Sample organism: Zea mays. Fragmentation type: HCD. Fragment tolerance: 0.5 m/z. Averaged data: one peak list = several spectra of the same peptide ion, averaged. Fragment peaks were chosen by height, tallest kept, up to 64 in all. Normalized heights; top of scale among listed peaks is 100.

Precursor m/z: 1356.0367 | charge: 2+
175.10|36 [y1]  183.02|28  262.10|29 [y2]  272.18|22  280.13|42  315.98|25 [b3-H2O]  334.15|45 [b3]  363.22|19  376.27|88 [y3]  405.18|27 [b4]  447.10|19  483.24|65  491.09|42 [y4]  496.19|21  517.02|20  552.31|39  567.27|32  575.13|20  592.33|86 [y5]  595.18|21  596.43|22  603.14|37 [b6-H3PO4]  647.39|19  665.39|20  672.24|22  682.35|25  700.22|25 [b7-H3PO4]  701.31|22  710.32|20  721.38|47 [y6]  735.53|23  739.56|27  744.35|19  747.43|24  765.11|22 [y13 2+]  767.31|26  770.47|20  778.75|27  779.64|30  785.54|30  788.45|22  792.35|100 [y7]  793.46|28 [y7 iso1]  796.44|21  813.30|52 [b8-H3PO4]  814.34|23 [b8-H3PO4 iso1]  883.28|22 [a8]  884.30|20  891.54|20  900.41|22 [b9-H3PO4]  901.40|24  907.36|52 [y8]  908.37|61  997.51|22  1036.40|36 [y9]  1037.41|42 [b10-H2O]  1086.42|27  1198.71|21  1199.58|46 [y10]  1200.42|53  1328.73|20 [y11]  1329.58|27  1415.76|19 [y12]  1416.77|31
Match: SMDAES(ph)PISGQISEYEDAETDNSR
Match probability: 45%
Other candidates: SMDAESPISGQIS(ph)EYEDAETDNSR (confidence 35%); SMDAESPIS(ph)GQISEYEDAETDNSR (confidence 20%)
Localization is not certain.